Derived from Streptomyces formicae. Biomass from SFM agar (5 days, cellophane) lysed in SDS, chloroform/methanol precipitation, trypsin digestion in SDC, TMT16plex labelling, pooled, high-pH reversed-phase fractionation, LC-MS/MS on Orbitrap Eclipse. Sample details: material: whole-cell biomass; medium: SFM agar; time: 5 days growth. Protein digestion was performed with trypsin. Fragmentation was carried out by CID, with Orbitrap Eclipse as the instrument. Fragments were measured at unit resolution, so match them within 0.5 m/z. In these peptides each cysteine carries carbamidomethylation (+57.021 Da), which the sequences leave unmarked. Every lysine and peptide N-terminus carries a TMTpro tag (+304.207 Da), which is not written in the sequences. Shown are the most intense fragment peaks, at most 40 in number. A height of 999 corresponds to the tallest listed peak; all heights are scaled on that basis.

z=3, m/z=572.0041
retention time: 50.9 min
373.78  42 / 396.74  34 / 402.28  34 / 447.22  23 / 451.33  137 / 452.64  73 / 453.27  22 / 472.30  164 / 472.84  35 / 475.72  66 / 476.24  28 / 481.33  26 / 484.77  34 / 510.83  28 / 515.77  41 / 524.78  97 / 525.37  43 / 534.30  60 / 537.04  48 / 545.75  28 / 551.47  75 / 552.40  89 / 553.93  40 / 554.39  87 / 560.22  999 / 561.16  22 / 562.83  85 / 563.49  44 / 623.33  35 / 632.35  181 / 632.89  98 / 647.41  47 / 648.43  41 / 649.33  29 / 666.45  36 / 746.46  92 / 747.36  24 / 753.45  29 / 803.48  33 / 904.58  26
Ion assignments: 451.33: y1 +K, 552.40: y2 +T, 666.45: y3 +N, 753.45: y4 +S, 484.77: y7^2+ +GTG, 647.41: b4, 746.46: b5 +V, 803.48: b6 +G, 402.28: b6^2+, 904.58: b7 +T, 481.33: b8^2+ +G, 524.78: b9^2+ +S, 632.35: b11^2+ +NT, 472.30: b8-18^2+, 747.36: b5 isotope
Likeliest peptide: AVTAVGTGSNTK 99%
Chemical formula: C61[13C]14H130N16[15N]4O24 | Calculated monoisotopic mass: 1712.9918 Da | Explained intensity: 33% | Bonds covered: 8 of 11 | Organism: Streptomyces formicae | Precursor neutral mass: 1712.990 Da | Residues whose order the peaks leave open: A1-A4